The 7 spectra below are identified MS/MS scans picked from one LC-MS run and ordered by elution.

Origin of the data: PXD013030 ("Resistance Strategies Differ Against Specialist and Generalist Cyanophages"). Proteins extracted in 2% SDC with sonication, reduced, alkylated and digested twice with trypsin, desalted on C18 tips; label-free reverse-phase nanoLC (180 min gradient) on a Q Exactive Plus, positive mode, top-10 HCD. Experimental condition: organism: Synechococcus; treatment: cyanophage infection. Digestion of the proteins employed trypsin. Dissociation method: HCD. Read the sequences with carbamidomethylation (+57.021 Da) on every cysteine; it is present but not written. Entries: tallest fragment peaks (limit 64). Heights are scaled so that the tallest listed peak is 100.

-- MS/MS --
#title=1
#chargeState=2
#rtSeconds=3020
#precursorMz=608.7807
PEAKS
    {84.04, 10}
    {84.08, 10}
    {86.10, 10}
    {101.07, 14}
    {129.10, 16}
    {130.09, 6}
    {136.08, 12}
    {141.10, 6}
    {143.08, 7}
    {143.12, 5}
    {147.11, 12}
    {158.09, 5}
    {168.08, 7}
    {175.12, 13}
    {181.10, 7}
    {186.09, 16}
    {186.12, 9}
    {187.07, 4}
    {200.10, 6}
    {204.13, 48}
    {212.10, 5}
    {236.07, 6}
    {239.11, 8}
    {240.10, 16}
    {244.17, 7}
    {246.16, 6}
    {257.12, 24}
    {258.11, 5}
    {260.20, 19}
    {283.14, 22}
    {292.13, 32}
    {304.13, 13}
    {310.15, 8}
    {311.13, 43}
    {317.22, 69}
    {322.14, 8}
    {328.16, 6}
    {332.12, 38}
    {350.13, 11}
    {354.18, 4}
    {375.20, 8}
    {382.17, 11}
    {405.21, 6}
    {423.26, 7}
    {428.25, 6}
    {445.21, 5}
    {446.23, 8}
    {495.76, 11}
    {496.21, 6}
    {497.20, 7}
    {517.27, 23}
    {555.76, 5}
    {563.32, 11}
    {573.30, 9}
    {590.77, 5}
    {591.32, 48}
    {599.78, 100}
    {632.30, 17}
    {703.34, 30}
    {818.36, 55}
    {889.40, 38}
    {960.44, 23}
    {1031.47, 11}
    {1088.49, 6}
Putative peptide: QGAAADADAEAAR - very high
Calculated monoisotopic mass: 1215.5480 Da | Precursor mass error: -0.9 ppm | Matched intensity: 52% | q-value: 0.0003 | Precursor neutral mass: 1215.547 Da
What each peak is:
immonium E-H2O: 84.04
a1: 101.07
int. AA: 143.08
a2: 158.09
b2-H2O: 168.08
y1: 175.12
b2: 186.09
int. AD: 187.07
int. GAA: 200.10
b3-H2O: 239.11
b3-NH3: 240.10
y2: 246.16
b3: 257.12
int. AAD: 258.11
b4-H2O: 310.15
b4-NH3: 311.13
b4: 328.16
b5-NH3: 382.17
y9++: 445.21
y4: 446.23
b6-NH3: 497.20
y5: 517.27
p-H2O++: 599.78
y6: 632.30
y7: 703.34
y8: 818.36
y9: 889.40
y10: 960.44
y11: 1031.47
y12: 1088.49

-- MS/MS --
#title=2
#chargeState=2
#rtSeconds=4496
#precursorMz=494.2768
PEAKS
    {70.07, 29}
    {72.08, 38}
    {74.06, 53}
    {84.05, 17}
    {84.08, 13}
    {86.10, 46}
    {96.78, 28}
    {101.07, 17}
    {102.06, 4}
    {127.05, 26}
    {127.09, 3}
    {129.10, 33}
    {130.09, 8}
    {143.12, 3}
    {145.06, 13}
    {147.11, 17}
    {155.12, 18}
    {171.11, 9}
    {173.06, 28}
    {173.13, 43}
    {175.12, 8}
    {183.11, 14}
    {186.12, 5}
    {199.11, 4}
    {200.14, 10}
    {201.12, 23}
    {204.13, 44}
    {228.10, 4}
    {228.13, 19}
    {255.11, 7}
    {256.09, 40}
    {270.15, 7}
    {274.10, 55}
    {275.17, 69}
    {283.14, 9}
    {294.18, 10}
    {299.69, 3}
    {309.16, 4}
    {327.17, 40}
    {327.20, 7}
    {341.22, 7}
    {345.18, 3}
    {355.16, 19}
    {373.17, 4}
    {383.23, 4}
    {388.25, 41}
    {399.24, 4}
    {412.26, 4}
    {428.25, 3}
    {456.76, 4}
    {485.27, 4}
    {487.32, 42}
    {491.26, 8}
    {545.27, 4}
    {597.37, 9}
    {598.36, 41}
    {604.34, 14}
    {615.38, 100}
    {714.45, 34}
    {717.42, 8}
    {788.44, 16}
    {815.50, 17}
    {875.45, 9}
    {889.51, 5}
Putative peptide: GDTVQVIAGK - very high
Calculated monoisotopic mass: 986.5397 Da | Precursor mass error: -0.6 ppm | Matched intensity: 76% | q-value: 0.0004 | Precursor neutral mass: 986.539 Da
What each peak is:
immonium V: 72.08
immonium T: 74.06
immonium Q-NH3: 84.05
immonium K-NH3: 84.08
immonium L/I: 86.10
immonium Q: 101.07
y1-H2O: 129.10
y1-NH3: 130.09
a2: 145.06
y1: 147.11
b2: 173.06
int. TV-CO: 173.13
int. TV-H2O: 183.11
y2-H2O: 186.12
int. VQ-CO: 200.14
int. TV: 201.12
y2: 204.13
int. VQ: 228.13
b3-H2O: 256.09
b3: 274.10
y3: 275.17
int. VQV: 327.20
int. QVI: 341.22
a4: 345.18
b4-H2O: 355.16
b4: 373.17
y4: 388.25
y8-H2O++: 399.24
int. QVIA: 412.26
int. TVQV: 428.25
y9-H2O++: 456.76
p-H2O++: 485.27
y5: 487.32
y6-NH3: 598.36
y6: 615.38
y7: 714.45
y8: 815.50

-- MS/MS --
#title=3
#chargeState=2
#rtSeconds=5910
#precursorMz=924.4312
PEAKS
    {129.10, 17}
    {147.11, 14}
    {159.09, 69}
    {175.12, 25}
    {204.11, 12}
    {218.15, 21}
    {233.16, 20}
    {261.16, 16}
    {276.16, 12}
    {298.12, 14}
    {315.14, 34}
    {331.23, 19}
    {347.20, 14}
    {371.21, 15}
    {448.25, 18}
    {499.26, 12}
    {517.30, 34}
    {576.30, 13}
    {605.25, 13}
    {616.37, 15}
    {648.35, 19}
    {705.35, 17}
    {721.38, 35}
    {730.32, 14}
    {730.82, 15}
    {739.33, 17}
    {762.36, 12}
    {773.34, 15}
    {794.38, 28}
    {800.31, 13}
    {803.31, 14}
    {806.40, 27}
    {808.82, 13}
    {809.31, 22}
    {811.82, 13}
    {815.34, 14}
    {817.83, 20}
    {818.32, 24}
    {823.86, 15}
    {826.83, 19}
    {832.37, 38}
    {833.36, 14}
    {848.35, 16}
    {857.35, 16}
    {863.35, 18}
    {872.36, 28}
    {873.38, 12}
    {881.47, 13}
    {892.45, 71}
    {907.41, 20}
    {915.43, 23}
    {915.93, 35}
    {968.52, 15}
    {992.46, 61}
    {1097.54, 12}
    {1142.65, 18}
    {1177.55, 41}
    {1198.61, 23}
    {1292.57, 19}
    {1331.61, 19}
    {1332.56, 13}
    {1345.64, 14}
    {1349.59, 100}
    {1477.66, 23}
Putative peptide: LAWQGDGQGETEQTATR - very high
Calculated monoisotopic mass: 1846.8446 Da | Precursor mass error: +1.8 ppm | Matched intensity: 47% | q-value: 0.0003 | Precursor neutral mass: 1846.848 Da
What each peak is:
immonium W: 159.09
y1: 175.12
y2: 276.16
int. WQ: 315.14
y3: 347.20
b3: 371.21
y4: 448.25
b4: 499.26
y5: 576.30
y6: 705.35
y14-H2O++: 730.32
y14-NH3++: 730.82
y14++: 739.33
y7: 806.40
y15-NH3++: 823.86
y15++: 832.37
p-H2O++: 915.43
p-H2O++ isotope: 915.93
y9: 992.46
y11: 1177.55
y12: 1292.57
y13-NH3: 1332.56
y13: 1349.59
y14: 1477.66
Another precursor seems to contribute: IFNQM(+15.99)TESHQVGELAK (2+), giving y1 147.11, y2 218.15, b2 261.16, y3 331.23, y5 517.30, y9 968.52, b11 1331.61, y12 1345.64

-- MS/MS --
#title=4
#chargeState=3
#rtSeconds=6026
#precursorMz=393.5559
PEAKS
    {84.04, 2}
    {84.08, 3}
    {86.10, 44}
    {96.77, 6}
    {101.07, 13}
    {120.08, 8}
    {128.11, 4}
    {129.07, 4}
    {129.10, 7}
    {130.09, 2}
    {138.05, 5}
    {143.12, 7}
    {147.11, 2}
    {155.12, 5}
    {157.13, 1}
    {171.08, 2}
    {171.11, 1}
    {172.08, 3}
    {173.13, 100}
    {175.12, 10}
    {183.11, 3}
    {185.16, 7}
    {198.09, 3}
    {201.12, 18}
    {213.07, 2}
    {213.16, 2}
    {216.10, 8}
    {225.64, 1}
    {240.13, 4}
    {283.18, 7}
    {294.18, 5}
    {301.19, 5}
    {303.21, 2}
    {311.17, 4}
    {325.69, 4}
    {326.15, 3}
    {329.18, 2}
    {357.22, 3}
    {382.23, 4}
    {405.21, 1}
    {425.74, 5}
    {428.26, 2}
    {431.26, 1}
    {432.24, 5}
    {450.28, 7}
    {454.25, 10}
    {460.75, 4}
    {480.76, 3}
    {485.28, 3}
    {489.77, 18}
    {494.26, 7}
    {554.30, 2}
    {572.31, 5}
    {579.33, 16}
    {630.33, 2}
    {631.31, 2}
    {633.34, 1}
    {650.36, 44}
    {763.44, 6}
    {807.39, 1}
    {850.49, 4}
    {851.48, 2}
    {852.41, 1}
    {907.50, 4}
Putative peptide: TVAGSIAEFKR - very high
Calculated monoisotopic mass: 1177.6455 Da | Precursor mass error: +0.3 ppm | Matched intensity: 79% | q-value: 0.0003 | Precursor neutral mass: 1177.646 Da
What each peak is:
immonium E-H2O: 84.04
immonium K-NH3: 84.08
immonium L/I: 86.10
int. AG-CO: 101.07
immonium F: 120.08
int. AG: 129.07
int. VA-CO: 143.12
int. VA: 171.11
a2: 173.13
y1: 175.12
b2-H2O: 183.11
int. AGS-H2O: 198.09
b2: 201.12
int. AGS: 216.10
y3++: 225.64
a4: 301.19
y2: 303.21
b4-H2O: 311.17
y5++: 325.69
b4: 329.18
y6++: 382.23
int. EFK: 405.21
y7++: 425.74
y3: 450.28
y8++: 454.25
y9-H2O++: 480.76
y9++: 489.77
b10-NH3++: 494.26
y4: 579.33
y5-NH3: 633.34
y5: 650.36
y6: 763.44
y7: 850.49
y8: 907.50

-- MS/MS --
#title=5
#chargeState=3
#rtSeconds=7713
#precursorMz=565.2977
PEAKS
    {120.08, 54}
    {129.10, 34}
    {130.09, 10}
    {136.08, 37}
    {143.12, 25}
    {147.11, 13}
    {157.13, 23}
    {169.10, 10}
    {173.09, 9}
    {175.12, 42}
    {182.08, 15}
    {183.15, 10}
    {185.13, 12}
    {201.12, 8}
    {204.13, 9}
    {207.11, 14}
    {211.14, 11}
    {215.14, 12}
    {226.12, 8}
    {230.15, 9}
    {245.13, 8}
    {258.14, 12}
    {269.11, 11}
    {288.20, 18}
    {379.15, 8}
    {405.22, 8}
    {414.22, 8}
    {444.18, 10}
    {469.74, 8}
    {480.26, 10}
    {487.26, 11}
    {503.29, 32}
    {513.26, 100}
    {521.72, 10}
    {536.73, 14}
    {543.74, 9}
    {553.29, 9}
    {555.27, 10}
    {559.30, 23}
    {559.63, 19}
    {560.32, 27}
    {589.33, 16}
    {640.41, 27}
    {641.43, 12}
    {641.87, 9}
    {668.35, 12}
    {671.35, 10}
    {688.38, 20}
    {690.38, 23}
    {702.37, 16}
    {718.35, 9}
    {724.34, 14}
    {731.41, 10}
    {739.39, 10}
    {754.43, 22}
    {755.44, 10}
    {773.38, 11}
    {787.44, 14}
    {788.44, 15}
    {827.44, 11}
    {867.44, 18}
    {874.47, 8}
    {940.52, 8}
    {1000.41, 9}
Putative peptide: RWPDLAQHTLEATR - very high
Calculated monoisotopic mass: 1692.8696 Da | Precursor mass error: +1.0 ppm | Matched intensity: 20% | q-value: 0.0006 | Precursor neutral mass: 1692.871 Da
What each peak is:
y1: 175.12
y7-H2O++: 405.22
y7++: 414.22
y8-NH3++: 469.74
int. QHTL: 480.26
b9++: 553.29
b4: 555.27
p-H2O+++: 559.30
p-NH3+++: 559.63
y5: 589.33
b5: 668.35
y6: 690.38
b6: 739.39
y7: 827.44

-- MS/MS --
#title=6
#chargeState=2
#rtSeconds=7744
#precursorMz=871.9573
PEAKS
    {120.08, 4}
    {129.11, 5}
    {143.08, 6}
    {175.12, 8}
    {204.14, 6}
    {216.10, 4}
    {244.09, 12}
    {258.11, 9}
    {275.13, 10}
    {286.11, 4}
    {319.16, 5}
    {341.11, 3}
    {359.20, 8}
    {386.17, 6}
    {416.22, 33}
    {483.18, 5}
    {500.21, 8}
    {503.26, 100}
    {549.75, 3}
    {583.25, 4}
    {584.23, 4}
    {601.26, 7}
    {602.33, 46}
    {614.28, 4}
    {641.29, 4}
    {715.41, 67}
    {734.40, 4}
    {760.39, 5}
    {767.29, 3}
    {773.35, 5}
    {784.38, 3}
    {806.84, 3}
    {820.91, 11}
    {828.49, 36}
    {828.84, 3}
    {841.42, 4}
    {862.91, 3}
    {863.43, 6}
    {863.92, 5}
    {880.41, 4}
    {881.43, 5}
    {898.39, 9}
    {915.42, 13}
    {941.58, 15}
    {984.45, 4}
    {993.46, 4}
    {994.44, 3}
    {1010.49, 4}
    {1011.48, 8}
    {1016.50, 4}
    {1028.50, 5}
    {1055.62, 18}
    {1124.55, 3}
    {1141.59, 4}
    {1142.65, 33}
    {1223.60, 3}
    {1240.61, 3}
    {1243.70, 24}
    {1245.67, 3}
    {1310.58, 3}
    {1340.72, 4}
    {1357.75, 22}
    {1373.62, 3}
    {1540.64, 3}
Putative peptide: AADQNTSNLILVSGPSR - very high
Calculated monoisotopic mass: 1741.8959 Da | Precursor mass error: +2.4 ppm | Matched intensity: 77% | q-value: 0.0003 | Precursor neutral mass: 1741.900 Da
What each peak is:
int. DQ: 244.09
b3: 258.11
y3: 359.20
b4: 386.17
y4: 416.22
b5-NH3: 483.18
b5: 500.21
y5: 503.26
b6-H2O: 583.25
b6-NH3: 584.23
b6: 601.26
y6: 602.33
y7: 715.41
y14-H2O++: 734.40
y8: 828.49
p-NH3++: 863.43
b9-NH3: 898.39
b9: 915.42
y9: 941.58
b10-H2O: 1010.49
b10-NH3: 1011.48
b10: 1028.50
y10: 1055.62
b11: 1141.59
y11: 1142.65
y12: 1243.70
y13-NH3: 1340.72
y13: 1357.75

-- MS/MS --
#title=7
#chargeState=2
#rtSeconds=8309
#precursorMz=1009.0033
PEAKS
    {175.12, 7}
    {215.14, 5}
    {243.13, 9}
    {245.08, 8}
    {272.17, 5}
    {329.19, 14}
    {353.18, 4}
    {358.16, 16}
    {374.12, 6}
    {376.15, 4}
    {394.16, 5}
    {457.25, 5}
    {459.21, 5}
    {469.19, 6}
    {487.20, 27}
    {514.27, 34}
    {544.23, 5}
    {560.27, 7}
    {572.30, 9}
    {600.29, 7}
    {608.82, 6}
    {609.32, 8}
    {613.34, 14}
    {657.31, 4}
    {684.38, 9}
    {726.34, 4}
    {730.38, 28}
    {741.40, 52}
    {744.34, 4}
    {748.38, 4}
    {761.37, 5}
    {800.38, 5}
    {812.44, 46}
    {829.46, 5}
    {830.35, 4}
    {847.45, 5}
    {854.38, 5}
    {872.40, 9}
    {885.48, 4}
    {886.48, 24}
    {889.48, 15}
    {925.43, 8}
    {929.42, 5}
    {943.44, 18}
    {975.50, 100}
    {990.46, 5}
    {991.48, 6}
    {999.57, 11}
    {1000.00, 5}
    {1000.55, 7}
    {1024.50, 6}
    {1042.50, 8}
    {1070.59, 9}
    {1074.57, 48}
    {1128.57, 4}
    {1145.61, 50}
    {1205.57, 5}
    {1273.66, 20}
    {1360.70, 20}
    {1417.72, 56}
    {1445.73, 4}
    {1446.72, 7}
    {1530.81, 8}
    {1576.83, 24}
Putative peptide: IEDELGSQAVYAGAVGQGPR - very high
Calculated monoisotopic mass: 2015.9912 Da | Precursor mass error: +0.4 ppm | Matched intensity: 75% | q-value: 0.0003 | Precursor neutral mass: 2015.992 Da
What each peak is:
y1: 175.12
a2: 215.14
b2: 243.13
int. ED: 245.08
y2: 272.17
y3: 329.19
b3: 358.16
int. EDE: 374.12
y4: 457.25
a4: 459.21
b4-H2O: 469.19
b4: 487.20
y5: 514.27
a5: 572.30
b5: 600.29
y6: 613.34
b6: 657.31
y7: 684.38
b7-H2O: 726.34
y8: 741.40
b7: 744.34
y9: 812.44
b8-H2O: 854.38
b8: 872.40
b9-H2O: 925.43
b9: 943.44
y10: 975.50
p-H2O++: 1000.00
b10-H2O: 1024.50
b10: 1042.50
y11: 1074.57
y12: 1145.61
b11: 1205.57
y13: 1273.66
y14: 1360.70
y15: 1417.72
y16: 1530.81